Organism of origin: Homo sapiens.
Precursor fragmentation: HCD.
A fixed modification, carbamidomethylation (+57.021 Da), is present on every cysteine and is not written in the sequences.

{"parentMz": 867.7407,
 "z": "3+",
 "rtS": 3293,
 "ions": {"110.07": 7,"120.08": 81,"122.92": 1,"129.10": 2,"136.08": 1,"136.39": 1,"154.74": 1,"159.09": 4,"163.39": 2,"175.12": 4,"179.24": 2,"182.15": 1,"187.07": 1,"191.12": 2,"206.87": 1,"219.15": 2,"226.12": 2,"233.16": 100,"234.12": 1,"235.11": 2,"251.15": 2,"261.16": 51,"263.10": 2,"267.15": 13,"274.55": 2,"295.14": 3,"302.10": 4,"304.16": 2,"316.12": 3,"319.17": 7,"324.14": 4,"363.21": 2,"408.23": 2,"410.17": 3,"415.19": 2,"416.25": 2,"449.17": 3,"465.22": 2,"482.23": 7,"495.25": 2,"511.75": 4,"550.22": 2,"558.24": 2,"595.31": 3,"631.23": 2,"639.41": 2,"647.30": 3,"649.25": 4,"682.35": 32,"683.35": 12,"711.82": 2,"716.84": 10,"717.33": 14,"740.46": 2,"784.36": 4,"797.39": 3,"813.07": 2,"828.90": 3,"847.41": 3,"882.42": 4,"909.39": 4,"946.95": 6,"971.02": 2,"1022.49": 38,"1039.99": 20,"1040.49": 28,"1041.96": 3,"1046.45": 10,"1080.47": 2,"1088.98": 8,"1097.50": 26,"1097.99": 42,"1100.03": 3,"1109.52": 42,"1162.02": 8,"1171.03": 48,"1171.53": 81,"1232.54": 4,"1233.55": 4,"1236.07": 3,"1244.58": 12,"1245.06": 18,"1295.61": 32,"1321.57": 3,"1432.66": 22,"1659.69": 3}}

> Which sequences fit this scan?
IFFDGEEAFLHWSPQDSLYGSR
Match confidence: high

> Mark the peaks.
233.16: a2
1171.53: y20++ isotope
120.08: immonium F
261.16: b2
1171.03: y20++
1109.52: y10
1022.49: y9
682.35: y6
1295.61: y11
1040.49: y18++ isotope
1097.50: y19++
1432.66: y12
1039.99: y18++
717.33: y12++ isotope
267.15: int. FF-CO
1244.58: y21++
716.84: y12++
1162.02: b20-NH3++
1088.98: y19-NH3++
482.23: y4
319.17: y3
110.07: immonium H
946.95: y16++
882.42: y15++
909.39: b8
175.12: y1
511.75: y9++
159.09: immonium W
324.14: int. HW
302.10: int. DGE
410.17: int. FFD
295.14: int. FF
797.39: y7
316.12: int. GEE
1236.07: y21-NH3++
595.31: y5
449.17: int. FDGE
235.11: int. FD-CO
263.10: int. FD
226.12: int. PQ
251.15: int. LH
465.22: y4-NH3
408.23: b3
136.08: immonium Y
187.07: int. GE

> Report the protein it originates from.
Glutaminyl-peptide cyclotransferase (QPCT, Q16769), residues 196 to 217.

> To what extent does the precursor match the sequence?
The m/z calculates to 867.7397, so the error is +1.2 ppm.